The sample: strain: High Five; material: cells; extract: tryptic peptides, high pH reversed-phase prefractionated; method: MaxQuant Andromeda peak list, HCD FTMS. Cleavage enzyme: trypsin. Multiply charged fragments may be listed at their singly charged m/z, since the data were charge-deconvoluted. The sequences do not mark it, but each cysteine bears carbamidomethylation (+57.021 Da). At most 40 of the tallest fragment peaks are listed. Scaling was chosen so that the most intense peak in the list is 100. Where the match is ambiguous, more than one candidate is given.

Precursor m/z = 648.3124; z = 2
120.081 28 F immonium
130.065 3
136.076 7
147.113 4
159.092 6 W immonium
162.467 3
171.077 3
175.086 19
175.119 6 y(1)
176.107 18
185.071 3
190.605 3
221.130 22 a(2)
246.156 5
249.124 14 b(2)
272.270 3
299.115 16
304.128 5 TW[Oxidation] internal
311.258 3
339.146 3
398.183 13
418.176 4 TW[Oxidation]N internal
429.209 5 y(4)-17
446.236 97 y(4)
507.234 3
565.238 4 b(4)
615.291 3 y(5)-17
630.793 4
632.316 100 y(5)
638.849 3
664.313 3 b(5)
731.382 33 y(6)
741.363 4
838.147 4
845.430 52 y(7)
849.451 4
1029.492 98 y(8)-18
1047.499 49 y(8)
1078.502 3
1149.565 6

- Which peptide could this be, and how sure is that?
  1. FTW[Oxidation]NVWPSSR, fairly high, 90%

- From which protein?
  Protein transport protein SEC23 (LOC118275263, A0A9R0DQI1, Spodoptera frugiperda), residues 19 to 28; it is shared, with other genes numbering 2.